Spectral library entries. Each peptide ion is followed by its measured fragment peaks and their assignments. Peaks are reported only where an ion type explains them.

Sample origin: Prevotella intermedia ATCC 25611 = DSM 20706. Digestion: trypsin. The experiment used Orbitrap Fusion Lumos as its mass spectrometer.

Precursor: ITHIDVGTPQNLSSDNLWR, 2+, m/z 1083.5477
-----
110.071 ... 27% "H immonium"
175.119 ... 14% "y(1)"
223.155 ... 16% "HI-CO internal"
239.114 ... 12% "TH internal"
251.150 ... 12% "HI internal"
334.187 ... 28% "b(3)-H2O"
352.198 ... 90% "b(3)"
361.198 ... 7% "y(2)"
366.177 ... 20% "HID internal"
437.288 ... 11% "a(4)"
465.282 ... 20% "b(4)"
467.225 ... 11% "THID internal"
474.283 ... 5% "y(3)"
562.298 ... 5% "b(5)-H2O"
571.298 ... 4% "y(4)-NH3"
580.309 ... 39% "b(5)"
588.325 ... 39% "y(4)"
651.382 ... 6% "a(6)"
679.378 ... 15% "b(6)"
736.400 ... 10% "b(7)"
790.384 ... 6% "y(6)"
819.436 ... 8% "b(8)-H2O"
837.448 ... 8% "b(8)"
877.416 ... 14% "y(7)"
967.473 ... 4% "y(17)-H2O++"
976.488 ... 5% "y(17)++"
976.983 ... 9% "y(17)++ isotope"
990.505 ... 7% "y(8)"
1075.047 ... 4% "prec-NH3++"
1075.547 ... 7% "prec-NH3++ isotope"
1104.543 ... 9% "y(9)"
1312.632 ... 5% "y(11)-NH3"
1313.633 ... 6% "y(11)-NH3 isotope"
1329.654 ... 100% "y(11)"
1430.697 ... 11% "y(12)"
1469.704 ... 5% "y(13)-H2O"
1470.705 ... 7% "y(13)-NH3"
1487.723 ... 70% "y(13)"
1586.791 ... 29% "y(14)"
1683.803 ... 4% "y(15)-H2O"
1684.807 ... 12% "y(15)-NH3"
1701.818 ... 47% "y(15)"
1814.901 ... 20% "y(16)"
-----
How sure: 0.99

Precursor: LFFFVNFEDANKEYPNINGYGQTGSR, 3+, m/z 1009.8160
-----
120.081 ... 43% "F immonium"
136.076 ... 26% "Y immonium"
175.119 ... 9% "y(1)"
212.103 ... 13% "PN internal"
228.134 ... 5% "NI internal"
233.165 ... 34% "a(2)"
261.160 ... 41% "b(2)"
262.118 ... 6% "NF internal"
267.150 ... 17% "FF-CO internal"
295.145 ... 25% "FF internal"
361.188 ... 6% "FVN internal"
403.198 ... 5% "y(4)-NH3"
408.230 ... 22% "b(3)"
420.221 ... 8% "y(4)"
442.212 ... 6% "FFF internal"
605.303 ... 17% "y(6)"
632.310 ... 5% "y(12)++"
768.362 ... 6% "y(7)"
825.386 ... 27% "y(8)"
833.892 ... 5% "y(15)-NH3++"
898.461 ... 5% "b(7)-NH3"
939.430 ... 38% "y(9)"
1052.517 ... 10% "y(10)"
1166.554 ... 11% "y(11)"
1187.538 ... 16% "y(21)++"
1228.573 ... 8% "y(22)-NH3++"
1246.591 ... 10% "y(12)-NH3"
1263.609 ... 100% "y(12)"
1310.608 ... 6% "y(23)++"
1426.670 ... 29% "y(13)"
1555.718 ... 18% "y(14)"
-----
How sure: 0.99